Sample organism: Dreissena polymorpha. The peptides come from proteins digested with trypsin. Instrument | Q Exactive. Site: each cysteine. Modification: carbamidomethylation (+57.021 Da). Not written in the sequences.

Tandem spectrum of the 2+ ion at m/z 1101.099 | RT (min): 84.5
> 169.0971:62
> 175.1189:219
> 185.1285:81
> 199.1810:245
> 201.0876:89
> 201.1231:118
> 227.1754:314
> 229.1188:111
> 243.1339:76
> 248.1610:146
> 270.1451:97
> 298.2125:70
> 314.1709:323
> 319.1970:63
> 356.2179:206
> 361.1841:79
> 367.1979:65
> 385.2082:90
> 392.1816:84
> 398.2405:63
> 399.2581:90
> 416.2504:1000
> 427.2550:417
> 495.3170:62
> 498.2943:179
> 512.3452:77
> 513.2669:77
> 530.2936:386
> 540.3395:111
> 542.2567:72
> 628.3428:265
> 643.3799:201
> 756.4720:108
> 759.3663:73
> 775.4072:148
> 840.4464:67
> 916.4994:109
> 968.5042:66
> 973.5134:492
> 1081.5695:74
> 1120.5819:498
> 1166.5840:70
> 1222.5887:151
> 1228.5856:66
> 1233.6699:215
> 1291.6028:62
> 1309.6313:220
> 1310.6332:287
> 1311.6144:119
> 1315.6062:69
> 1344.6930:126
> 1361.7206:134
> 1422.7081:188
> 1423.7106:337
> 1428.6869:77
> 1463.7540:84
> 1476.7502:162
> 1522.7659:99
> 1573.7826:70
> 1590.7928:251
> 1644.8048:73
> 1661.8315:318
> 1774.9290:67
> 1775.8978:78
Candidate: ILEALANDQLFGCILNPATK, probable
Formula: C98H161N25O30S | Monoisotopic mass: 2200.1562 Da | Share of listed intensity explained: 65% | Backbone bonds with an ion: 16 of 19 | Taxon: Dreissena polymorpha | Precursor neutral mass: 2200.183 Da
Ions assigned: 248.1610 -> y2 +TK; 319.1970 -> y3 +A; 416.2504 -> y4 +P; 530.2936 -> y5 +N; 643.3799 -> y6 +L; 916.4994 -> y8 +CI; 973.5134 -> y9 +G; 1120.5819 -> y10 +F; 1233.6699 -> y11 +L; 1361.7206 -> y12 +Q; 1476.7502 -> y13 +D; 1590.7928 -> y14 +N; 1661.8315 -> y15 +A; 1774.9290 -> y16 +L; 227.1754 -> b2 +IL; 356.2179 -> b3 +E; 427.2550 -> b4 +A; 540.3395 -> b5 +L; 840.4464 -> b8 +AND; 968.5042 -> b9 +Q; 398.2405 -> y4-H2O; 513.2669 -> y5-NH3; 1344.6930 -> y12-NH3; 1644.8048 -> y15-NH3; 1428.6869 -> b13-NH3; 199.1810 -> a2; 399.2581 -> a4; 512.3452 -> a5; 169.0971 -> PA internal; 185.1285 -> AL internal; 201.0876 -> EA internal; 243.1339 -> LE internal; 270.1451 -> PAT internal; 314.1709 -> LEA internal; 385.2082 -> EALA internal